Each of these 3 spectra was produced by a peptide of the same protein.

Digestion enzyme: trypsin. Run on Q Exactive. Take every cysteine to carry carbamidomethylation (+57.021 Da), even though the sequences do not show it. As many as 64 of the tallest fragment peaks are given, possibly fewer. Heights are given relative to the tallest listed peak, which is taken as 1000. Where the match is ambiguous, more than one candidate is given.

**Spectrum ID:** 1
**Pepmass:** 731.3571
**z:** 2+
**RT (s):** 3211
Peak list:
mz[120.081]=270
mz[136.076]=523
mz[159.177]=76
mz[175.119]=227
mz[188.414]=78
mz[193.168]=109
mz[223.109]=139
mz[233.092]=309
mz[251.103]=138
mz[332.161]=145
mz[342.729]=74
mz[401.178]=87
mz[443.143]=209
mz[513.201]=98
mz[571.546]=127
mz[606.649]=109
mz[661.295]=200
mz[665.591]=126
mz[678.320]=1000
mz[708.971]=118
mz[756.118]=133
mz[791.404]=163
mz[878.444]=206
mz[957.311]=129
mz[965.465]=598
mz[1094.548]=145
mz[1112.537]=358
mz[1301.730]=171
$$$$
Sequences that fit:
- YSVFSSIPYNER (very high, 99%)
Peak assignments:
120.081 → imm(F)
136.076 → imm(Y)
175.119 → y1
223.109 → a2
233.092 → b2-H2O
251.103 → b2
332.161 → b3-H2O
401.178 → y3-NH3
661.295 → y5-NH3
678.320 → y5
791.404 → y6
878.444 → y7
965.465 → y8
1112.537 → y9

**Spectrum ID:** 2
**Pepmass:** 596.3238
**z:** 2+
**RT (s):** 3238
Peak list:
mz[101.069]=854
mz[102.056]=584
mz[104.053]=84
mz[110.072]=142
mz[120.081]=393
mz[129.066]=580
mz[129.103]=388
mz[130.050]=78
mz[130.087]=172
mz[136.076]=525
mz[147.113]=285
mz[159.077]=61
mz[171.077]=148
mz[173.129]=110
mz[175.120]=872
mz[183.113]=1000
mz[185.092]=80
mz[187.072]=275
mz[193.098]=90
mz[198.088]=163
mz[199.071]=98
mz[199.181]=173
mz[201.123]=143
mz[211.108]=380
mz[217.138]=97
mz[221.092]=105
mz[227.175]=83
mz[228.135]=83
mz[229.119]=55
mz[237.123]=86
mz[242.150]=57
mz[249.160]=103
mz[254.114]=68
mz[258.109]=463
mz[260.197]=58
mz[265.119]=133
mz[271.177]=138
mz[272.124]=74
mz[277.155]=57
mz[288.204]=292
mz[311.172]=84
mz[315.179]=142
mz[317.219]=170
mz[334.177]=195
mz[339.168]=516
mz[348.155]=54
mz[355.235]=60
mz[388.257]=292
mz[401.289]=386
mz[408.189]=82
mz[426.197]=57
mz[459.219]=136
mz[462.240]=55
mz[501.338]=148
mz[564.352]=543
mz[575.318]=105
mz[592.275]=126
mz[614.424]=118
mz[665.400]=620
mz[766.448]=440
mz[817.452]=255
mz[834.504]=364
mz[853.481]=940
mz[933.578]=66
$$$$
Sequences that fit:
- [Gln->pyro-Glu]-QVQSTTYLIR (very high, 99%)
Peak assignments:
136.076 → imm(Y)
175.120 → y1
183.113 → a2
193.098 → b2-H2O
199.181 → internal LI-CO
211.108 → b2
227.175 → internal LI
228.135 → internal VQ
237.123 → internal TY-CO
249.160 → internal YL-CO
265.119 → internal TY
271.177 → y2-NH3
277.155 → internal YL
288.204 → y2
311.172 → a3
339.168 → b3
401.289 → y3
408.189 → b4-H2O
426.197 → b4
564.352 → y4
665.400 → y5
766.448 → y6
853.481 → y7
Probable second peptide in the scan: AGEVGYIIAGIK (2+, m/z 595.84): b2 129.066, y1 147.113, b3 258.109, y2 260.197, y3 317.219, y4 388.257, y5 501.338, y6 614.424, y9 933.578

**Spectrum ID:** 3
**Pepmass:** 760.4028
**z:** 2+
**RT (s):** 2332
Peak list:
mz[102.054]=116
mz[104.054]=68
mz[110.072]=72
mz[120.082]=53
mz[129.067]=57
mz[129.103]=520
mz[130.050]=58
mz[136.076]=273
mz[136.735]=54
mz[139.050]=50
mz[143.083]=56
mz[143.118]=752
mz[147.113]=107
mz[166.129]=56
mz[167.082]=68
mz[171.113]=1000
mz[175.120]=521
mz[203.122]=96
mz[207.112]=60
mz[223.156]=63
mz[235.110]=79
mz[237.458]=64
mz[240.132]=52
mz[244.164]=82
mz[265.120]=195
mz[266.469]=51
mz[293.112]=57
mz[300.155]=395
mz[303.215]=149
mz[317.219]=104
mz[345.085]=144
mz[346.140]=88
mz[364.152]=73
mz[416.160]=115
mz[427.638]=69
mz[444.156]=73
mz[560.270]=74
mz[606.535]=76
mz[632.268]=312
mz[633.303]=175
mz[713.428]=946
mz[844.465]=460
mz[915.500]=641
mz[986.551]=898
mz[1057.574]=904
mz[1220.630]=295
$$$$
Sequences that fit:
- AVEYAAAMPLAEKR (very high, 99%)
Peak assignments:
102.054 → imm(E)
104.054 → imm(M)
136.076 → imm(Y)
143.083 → internal AA
143.118 → a2
171.113 → b2
175.120 → y1
265.120 → internal EY-CO
293.112 → internal EY
300.155 → b3
303.215 → y2
346.140 → internal EYA-H2O
364.152 → internal EYA
713.428 → y6
844.465 → y7
915.500 → y8
986.551 → y9
1057.574 → y10
1220.630 → y11

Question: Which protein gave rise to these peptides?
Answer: DUF4139 domain-containing protein (HMPREF9195_00629, A0AA87TFT8, Treponema medium).

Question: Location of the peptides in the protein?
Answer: AVEYAAAMPLAEKR (299-312), YSVFSSIPYNER (388-399), QVQSTTYLIR (482-491).

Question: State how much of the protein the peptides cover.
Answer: They cover 5% of the protein, 36 of its 672 residues.